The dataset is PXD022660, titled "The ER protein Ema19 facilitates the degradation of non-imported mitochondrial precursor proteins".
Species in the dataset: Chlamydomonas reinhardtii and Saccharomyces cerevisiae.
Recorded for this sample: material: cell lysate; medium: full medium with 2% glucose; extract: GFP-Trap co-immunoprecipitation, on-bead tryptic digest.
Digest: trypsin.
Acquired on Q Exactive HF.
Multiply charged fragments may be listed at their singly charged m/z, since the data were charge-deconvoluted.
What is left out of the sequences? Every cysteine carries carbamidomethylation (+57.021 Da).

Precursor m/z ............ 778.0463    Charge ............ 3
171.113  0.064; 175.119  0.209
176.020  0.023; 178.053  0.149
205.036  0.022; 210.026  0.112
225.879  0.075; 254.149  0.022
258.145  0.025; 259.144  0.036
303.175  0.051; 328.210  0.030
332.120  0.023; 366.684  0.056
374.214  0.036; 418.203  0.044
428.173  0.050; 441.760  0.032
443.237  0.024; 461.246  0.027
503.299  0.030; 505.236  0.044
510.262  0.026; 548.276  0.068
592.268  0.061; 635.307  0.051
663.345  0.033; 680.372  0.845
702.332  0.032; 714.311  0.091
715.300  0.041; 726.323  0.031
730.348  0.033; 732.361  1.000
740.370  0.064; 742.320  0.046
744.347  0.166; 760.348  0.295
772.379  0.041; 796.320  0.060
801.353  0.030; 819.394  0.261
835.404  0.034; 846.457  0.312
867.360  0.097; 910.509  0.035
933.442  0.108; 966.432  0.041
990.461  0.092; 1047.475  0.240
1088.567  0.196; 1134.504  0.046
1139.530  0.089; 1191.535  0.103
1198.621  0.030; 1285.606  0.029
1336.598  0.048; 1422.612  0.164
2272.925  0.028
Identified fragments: y1 175.119; internal-ISG 258.145; y3 303.175; b2 328.210; y8^2 366.684; y4 374.214; y5-H2O 443.237; y5 461.246; y6 548.276; y7 635.307; y8 732.361; p-NH3^3 772.379; y9 819.394; b8 910.509; y10 933.442; y11 990.461; y12 1047.475; y13 1134.504; y14 1191.535; b12 1198.621; y17 1422.612
Peptide call: [Carbamyl]-KRPTSPSISGSGSGGNSPSSSAGAR
Assignment confidence: 0.85
Mods: carbamylation on the N-terminus | Calculated monoisotopic mass: 2331.1163 Da | Precursor error: +0.3 ppm | Share of listed intensity explained: 44% | Backbone bonds with an ion: 15 of 24 | Protein match: Serine/threonine-protein kinase PTK2/STK2 (PTK2, P47116) | Position in protein: 53-77 | Species: Saccharomyces cerevisiae | Residues the ladder does not order: K1-R2, P3-I8, S9-S11, G23-A24